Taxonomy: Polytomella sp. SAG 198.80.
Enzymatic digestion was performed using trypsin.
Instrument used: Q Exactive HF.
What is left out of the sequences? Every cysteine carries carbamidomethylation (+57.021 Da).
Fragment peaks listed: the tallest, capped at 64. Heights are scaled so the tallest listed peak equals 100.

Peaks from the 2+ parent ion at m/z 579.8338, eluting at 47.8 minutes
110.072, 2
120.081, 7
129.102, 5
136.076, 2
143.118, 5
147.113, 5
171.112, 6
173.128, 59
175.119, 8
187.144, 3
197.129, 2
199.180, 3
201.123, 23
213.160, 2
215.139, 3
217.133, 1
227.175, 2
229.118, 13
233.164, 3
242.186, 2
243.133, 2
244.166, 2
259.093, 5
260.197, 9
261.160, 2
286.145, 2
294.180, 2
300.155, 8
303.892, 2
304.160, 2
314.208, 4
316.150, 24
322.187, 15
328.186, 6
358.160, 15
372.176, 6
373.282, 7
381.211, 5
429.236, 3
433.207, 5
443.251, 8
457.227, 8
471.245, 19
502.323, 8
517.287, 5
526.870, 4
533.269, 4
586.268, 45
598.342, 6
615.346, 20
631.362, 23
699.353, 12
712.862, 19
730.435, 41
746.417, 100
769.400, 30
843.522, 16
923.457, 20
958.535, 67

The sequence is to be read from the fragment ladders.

The precursor's neutral mass is 1157.653 Da, given m/z 579.8338 and charge 2+.

Beginning at water plus a proton (19.018), read the y ions from the C-terminus:
y1 147.113: +128.095 = K
y2 260.197: +113.084 = L/I
y3 373.282: +113.085 = L/I
y4 502.323: +129.041 = E
y5 631.362: +129.039 = E
y6 730.435: +99.073 = V
y7 843.522: +113.087 = L/I
The gap from the last y ion to the whole peptide (MH+) is 315.14, which corresponds to possibly E + W

b fragments, read from the N-terminus, starting with one proton (1.007):
b2 201.123: +200.116 = possibly L/I + S, or T + V
b3 316.150: +115.027 = D
b4 429.236: +113.086 = L/I

These steps get as far as <gap 200.116>DLVEELLK, leaving the gaps open. Any L could be I.

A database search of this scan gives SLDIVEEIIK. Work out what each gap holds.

200.116 = SL (calculated 200.116)
Whole peptide: calculated 1157.654 Da, measured 1157.653.

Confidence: very strong, 99%
Fragment assignments: 129.102: y_1-H2O+ | 147.113: y_1+ | 173.128: a_2+ | 201.123: b_2+ | 242.186: y_2-H2O+ | 260.197: y_2+ | 316.150: b_3+ | 328.186: internal-DIV | 358.160: internal-VEE | 372.176: internal-EEI | 373.282: y_3+ | 429.236: b_4+ | 457.227: internal-DIVE | 471.245: internal-IVEE | 502.323: y_4+ | 631.362: y_5+ | 730.435: y_6+ | 843.522: y_7+